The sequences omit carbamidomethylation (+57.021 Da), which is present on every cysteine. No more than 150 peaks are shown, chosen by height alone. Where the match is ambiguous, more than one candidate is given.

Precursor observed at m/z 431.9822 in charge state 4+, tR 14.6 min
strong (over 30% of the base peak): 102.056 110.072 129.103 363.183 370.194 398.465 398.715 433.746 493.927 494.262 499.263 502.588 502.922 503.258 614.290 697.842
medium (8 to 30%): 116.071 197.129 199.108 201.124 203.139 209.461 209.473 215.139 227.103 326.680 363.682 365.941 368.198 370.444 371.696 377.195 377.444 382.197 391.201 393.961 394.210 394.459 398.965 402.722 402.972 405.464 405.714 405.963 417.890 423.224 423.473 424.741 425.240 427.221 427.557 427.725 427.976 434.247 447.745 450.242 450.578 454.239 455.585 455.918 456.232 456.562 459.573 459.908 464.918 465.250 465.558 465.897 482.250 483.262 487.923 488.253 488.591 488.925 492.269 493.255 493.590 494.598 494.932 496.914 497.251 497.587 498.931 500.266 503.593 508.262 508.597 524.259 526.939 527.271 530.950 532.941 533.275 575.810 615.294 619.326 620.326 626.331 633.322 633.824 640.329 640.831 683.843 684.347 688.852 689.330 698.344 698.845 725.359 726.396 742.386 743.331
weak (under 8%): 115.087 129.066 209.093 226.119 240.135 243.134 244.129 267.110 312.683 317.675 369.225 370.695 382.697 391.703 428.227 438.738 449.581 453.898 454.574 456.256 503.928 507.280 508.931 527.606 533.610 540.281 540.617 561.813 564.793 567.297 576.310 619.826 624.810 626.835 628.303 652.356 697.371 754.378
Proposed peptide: not identified
Precursor neutral mass: 1723.900 Da

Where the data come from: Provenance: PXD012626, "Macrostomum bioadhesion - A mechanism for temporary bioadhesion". The biological source of the sample is Macrostomum lignano. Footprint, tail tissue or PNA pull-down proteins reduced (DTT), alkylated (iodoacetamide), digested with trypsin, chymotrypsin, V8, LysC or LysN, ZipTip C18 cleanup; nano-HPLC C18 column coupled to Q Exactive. Sample conditions: strain: DV1; material: tail tissue; extract: deglycosylated. The digestion used Lys-N. Precursors were fragmented using HCD; instrument: Q Exactive.